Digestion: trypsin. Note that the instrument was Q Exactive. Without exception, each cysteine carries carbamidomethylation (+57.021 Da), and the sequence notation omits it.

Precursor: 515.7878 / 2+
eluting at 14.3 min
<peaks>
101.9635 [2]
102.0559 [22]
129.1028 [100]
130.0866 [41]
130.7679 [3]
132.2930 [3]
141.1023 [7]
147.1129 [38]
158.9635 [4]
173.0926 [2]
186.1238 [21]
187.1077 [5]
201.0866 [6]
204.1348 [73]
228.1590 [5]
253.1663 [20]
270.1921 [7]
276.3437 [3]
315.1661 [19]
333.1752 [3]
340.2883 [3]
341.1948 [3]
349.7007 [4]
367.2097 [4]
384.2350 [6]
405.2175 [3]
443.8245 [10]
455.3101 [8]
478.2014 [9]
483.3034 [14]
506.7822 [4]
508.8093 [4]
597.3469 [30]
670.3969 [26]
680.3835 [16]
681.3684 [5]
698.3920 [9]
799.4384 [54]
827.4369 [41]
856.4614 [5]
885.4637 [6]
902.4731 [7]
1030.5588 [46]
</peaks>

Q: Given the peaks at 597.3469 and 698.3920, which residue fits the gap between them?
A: A residue mass of 101.0477, that of threonine (T), matches the observed gap of 101.0451.

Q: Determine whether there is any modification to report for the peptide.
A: None to report.

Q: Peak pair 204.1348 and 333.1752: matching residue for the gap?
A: That is a gap of 129.0404, so it matches glutamate (E) (residue mass 129.0426).

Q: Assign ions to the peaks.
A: 102.0559 immonium E; 129.1028 y1-H2O; 130.0866 y1-NH3; 147.1129 y1; 186.1238 y2-H2O; 187.1077 y2-NH3; 204.1348 y2; 253.1663 b2-NH3; 270.1921 b2; 315.1661 y3-H2O; 333.1752 y3; 349.7007 b6++; 367.2097 b3-NH3; 384.2350 b3; 405.2175 b7-H2O++; 455.3101 a4; 483.3034 b4; 506.7822 p-H2O++; 597.3469 b5; 670.3969 a6; 680.3835 b6-H2O; 681.3684 b6-NH3; 698.3920 b6; 799.4384 a7; 827.4369 b7; 1030.5588 p

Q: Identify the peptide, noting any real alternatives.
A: IRNVNTEGK (very strong)

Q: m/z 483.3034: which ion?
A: The annotation at m/z 483.3034 is b4, which stands for the first 4 residues (IRNV), charge 1+.